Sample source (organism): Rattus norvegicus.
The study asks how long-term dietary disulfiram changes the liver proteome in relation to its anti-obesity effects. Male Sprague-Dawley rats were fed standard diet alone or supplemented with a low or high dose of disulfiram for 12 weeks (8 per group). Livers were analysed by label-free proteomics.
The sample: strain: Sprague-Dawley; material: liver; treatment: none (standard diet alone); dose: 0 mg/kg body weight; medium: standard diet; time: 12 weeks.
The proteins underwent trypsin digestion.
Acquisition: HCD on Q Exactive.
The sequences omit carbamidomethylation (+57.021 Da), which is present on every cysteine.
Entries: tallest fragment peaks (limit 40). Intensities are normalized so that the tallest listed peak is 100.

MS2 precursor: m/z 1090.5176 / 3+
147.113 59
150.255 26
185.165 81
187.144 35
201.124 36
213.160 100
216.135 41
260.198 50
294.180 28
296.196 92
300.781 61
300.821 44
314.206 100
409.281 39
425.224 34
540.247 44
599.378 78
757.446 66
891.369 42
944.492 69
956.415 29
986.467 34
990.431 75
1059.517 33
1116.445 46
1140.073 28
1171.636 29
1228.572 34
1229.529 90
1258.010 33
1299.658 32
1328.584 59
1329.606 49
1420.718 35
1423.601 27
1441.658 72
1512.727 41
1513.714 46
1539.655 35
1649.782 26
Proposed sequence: LVTISKDPYEACDGAHALVICTEWDMFK 99%
Modifications: only the fixed ones | Monoisotopic mass: 3268.5243 Da | Bond coverage: 14 of 27 | Protein match: UDP-glucose 6-dehydrogenase (Ugdh, O70199) | Order taken from the database: L1-V2, I4-D7, P8-A15, T22-W24
Peak assignments: 147.113: y1, 294.180: y2, 425.224: y3, 540.247: y4, 956.415: y7, 1116.445: y8, 1229.529: y9, 1328.584: y10, 1441.658: y11, 1512.727: y12, 1649.782: y13, 213.160: b2, 314.206: b3, 757.446: b7, 296.196: b3-H2O, 409.281: b4-H2O, 185.165: a2, 201.124: int VT, 216.135: int SK